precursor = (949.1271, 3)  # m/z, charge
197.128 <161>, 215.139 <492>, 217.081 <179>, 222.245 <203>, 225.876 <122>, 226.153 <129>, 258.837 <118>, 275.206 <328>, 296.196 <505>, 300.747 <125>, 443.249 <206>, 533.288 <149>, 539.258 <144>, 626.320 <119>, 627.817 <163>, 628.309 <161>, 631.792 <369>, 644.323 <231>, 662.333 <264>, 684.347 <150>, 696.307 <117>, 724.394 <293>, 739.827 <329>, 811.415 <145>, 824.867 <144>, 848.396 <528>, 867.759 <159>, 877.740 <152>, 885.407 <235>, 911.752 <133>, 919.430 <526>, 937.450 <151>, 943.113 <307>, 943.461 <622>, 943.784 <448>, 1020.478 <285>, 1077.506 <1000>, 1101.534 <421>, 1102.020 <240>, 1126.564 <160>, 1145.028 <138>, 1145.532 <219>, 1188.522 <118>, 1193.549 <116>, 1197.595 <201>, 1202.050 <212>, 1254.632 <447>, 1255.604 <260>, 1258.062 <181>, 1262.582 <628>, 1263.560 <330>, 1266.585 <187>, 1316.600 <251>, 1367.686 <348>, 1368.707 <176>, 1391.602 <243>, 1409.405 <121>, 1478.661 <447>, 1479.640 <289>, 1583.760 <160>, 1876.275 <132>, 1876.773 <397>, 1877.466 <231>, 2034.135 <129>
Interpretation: LTVENSPKQEAGISEGQGTAGEEEEKK
Conf.: 99%
PTMs: none; Formula: C117H193N33O49; Precursor error: -1.1 ppm; Matched intensity: 66%; Cleavages seen: 18 of 26; Source protein: Density-regulated protein (DENR, O43583); Taxon: Homo sapiens; Measured neutral mass: 2844.359 Da; Order taken from the database: L1-T2, P7-E10, G16-Q17, G21-E22
Peak assignments:
197.128 <161> = b2-H2O, 215.139 <492> = b2, 217.081 <179> = int(SE), 222.245 <203> = n/a, 225.876 <122> = n/a, 226.153 <129> = int(PK), 258.837 <118> = n/a, 275.206 <328> = y2, 296.196 <505> = b3-H2O, 300.747 <125> = n/a, 443.249 <206> = b4, 533.288 <149> = y4, 539.258 <144> = y10(2+), 626.320 <119> = b6-H2O, 627.817 <163> = b12(2+), 628.309 <161> = n/a, 631.792 <369> = y12(2+), 644.323 <231> = b6, 662.333 <264> = y5, 684.347 <150> = n/a, 696.307 <117> = y13(2+), 724.394 <293> = n/a, 739.827 <329> = y14(2+), 811.415 <145> = n/a, 824.867 <144> = n/a, 848.396 <528> = y7, 867.759 <159> = n/a, 877.740 <152> = n/a, 885.407 <235> = n/a, 911.752 <133> = n/a, 919.430 <526> = y8, 937.450 <151> = n/a, 943.113 <307> = p-H2O(3+), 943.461 <622> = p-NH3(3+), 943.784 <448> = n/a, 1020.478 <285> = y9, 1077.506 <1000> = y10, 1101.534 <421> = y21(2+), 1102.020 <240> = n/a, 1126.564 <160> = b10, 1145.028 <138> = y22(2+), 1145.532 <219> = y22(2+)+i, 1188.522 <118> = y11-NH3, 1193.549 <116> = y23-NH3(2+), 1197.595 <201> = b11, 1202.050 <212> = y23(2+), 1254.632 <447> = b12, 1255.604 <260> = n/a, 1258.062 <181> = y24-NH3(2+), 1262.582 <628> = y12, 1263.560 <330> = n/a, 1266.585 <187> = y24(2+), 1316.600 <251> = n/a, 1367.686 <348> = n/a, 1368.707 <176> = n/a, 1391.602 <243> = y13, 1409.405 <121> = n/a, 1478.661 <447> = y14, 1479.640 <289> = n/a, 1583.760 <160> = b15, 1876.275 <132> = n/a, 1876.773 <397> = n/a, 1877.466 <231> = n/a, 2034.135 <129> = n/a

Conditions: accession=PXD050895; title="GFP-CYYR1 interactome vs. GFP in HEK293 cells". The specimen is from Homo sapiens. Sample details: strain: HEK293; material: cell lysate; extract: GFP-Trap affinity pull-down. Digestion enzyme: trypsin. The spectra come from Q Exactive HF-X, and fragmentation was by HCD.